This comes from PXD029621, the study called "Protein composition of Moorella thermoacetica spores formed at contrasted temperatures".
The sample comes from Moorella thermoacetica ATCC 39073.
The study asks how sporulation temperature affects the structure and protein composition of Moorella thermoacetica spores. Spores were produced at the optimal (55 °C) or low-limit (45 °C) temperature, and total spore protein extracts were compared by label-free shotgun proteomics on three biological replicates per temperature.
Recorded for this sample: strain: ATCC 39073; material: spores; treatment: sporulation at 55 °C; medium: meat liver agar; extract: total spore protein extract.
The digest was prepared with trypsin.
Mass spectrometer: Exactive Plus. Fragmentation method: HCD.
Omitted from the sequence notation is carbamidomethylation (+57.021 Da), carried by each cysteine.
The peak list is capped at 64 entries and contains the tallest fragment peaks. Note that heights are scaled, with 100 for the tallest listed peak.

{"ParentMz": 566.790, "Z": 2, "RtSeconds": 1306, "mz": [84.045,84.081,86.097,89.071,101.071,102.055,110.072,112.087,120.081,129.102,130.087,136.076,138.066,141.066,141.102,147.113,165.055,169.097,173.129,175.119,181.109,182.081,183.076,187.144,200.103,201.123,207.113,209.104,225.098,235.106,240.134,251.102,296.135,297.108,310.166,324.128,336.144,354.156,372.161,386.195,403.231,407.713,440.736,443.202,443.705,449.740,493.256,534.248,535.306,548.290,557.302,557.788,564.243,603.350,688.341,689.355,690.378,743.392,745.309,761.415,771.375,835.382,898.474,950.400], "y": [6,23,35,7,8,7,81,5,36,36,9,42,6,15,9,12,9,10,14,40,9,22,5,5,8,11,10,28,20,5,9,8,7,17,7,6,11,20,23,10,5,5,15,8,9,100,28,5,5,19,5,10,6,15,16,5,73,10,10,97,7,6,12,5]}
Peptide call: FSHASSIVER
ID confidence: high, 99%
Mods: none | Elemental formula: C49H77N15O16 | Monoisotopic mass: 1131.5673 Da | Share of listed intensity explained: 62% | Measured neutral mass: 1131.565 Da
Ion assignments: [(84.045, "immonium E-18"), (86.097, "immonium L/I"), (102.055, "immonium E"), (110.072, "immonium H"), (112.087, "immonium R-17"), (120.081, "immonium F"), (173.129, "int(SI-28)"), (175.119, "y1"), (181.109, "int(HA-28)"), (201.123, "int(SI)"), (207.113, "a2"), (209.104, "int(HA)"), (225.098, "int(SH)"), (235.106, "b2"), (296.135, "int(SHA)"), (354.156, "b3-18"), (403.231, "y3"), (440.736, "y8-18^2"), (443.202, "b4"), (449.740, "y8^2"), (493.256, "y9^2"), (557.788, "prec-18^2"), (603.350, "y5"), (690.378, "y6"), (761.415, "y7"), (898.474, "y8")]